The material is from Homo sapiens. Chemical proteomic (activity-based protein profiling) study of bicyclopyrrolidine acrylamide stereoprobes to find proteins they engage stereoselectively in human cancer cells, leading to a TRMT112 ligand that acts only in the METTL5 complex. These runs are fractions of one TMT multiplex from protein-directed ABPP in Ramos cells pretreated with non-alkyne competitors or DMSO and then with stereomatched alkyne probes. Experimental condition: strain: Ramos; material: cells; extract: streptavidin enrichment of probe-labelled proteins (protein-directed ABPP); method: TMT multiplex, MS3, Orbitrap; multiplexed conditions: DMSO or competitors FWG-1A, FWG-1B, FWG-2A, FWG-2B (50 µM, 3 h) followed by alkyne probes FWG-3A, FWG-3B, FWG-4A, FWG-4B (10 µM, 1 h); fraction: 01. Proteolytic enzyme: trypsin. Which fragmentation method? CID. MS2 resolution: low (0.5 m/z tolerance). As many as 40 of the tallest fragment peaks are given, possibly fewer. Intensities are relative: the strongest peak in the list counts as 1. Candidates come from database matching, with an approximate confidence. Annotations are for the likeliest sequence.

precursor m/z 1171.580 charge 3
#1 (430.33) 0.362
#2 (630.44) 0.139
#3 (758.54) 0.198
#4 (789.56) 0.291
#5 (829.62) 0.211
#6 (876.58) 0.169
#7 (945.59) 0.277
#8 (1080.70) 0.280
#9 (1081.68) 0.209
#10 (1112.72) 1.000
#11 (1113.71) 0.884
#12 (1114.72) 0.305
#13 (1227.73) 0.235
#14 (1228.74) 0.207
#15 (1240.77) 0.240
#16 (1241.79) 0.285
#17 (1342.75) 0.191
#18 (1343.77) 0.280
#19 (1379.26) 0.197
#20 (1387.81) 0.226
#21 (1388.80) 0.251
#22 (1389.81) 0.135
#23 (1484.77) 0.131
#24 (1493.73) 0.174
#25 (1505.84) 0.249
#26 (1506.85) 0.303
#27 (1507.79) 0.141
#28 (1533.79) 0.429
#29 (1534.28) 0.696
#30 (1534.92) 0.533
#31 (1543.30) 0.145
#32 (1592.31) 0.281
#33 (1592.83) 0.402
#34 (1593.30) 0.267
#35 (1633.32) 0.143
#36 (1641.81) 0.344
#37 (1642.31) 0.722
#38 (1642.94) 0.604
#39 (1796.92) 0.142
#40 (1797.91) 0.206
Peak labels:
430.33	y4
630.44	y6 +TV
758.54	y7 +Q
829.62	y8 +A
1112.72	y10 +PW
1240.77	y11 +Q
1387.81	y12 +M[Oxidation]
789.56	b4
876.58	b5 +S
1080.70	b7 +GF
1227.73	b8 +F
1505.84	b10 +DY
1796.92	b13 +GSF
1342.75	b9 or b20 2+
1081.68	b7 13C
1113.71	y10 13C
1228.74	b8 13C
Potential peptides:
1. [TMTpro]-GQWLSGFFDYGSFSEIM[Oxidation]QPWAQTVVVGR: 0.99
PTMs: a TMTpro tag on the N-terminus and oxidation on M17; Molecular formula: C157[13C]7H235N37[15N]2O45S; Share of listed intensity explained: 42%; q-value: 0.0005; Organism: Homo sapiens